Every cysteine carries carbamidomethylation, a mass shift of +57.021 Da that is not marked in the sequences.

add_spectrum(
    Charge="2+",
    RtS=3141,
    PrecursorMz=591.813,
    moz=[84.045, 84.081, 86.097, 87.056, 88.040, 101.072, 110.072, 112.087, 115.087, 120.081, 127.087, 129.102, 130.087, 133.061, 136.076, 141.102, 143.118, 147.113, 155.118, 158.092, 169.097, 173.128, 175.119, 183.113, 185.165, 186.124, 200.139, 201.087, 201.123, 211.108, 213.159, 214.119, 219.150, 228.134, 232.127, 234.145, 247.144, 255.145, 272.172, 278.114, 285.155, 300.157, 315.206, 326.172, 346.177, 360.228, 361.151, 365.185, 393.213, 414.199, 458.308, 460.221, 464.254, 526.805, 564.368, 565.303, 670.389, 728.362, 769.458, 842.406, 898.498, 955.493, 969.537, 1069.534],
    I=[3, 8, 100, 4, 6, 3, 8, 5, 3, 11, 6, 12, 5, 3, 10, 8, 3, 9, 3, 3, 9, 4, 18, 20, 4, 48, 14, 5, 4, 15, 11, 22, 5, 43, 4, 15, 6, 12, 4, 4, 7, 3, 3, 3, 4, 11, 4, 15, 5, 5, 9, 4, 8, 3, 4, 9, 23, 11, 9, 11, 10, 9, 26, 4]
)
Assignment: LNLNYTVMSK - near certain, 99%
Formula: C52H87N13O16S
Theoretical neutral mass: 1181.6114 Da
Explained intensity: 49%
Cleavages seen: 9 of 9
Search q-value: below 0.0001
Protein match: Glutamine--tRNA ligase (glnS, Q1D9U0)
Position in protein: 264-273
Species: Myxococcus xanthus
Precursor neutral mass: 1181.611 Da
Residues the ladder does not order: none
Assignments: Imm-K-NH3 84.081 | Imm-L/I 86.097 | Imm-N 87.056 | y1-H2O 129.102 | y1-NH3 130.087 | Imm-Y 136.076 | y1 147.113 | int(TV-CO) 173.128 | int(TV-H2O) 183.113 | a2 200.139 | int(TV) 201.123 | b2-NH3 211.108 | b2 228.134 | y2 234.145 | int(NY) 278.114 | y3 365.185 | y4 464.254 | y5 565.303 | y6 728.362 | y7 842.406 | y8 955.493 | y9 1069.534

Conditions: Taxon: Myxococcus xanthus DK 1622. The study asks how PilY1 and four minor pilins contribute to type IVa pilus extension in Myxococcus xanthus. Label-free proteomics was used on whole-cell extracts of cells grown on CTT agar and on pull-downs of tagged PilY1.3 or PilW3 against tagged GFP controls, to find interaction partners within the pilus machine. Sample details: strain: DK1622 derivative. Digest: trypsin. Instrument for these spectra: Q Exactive.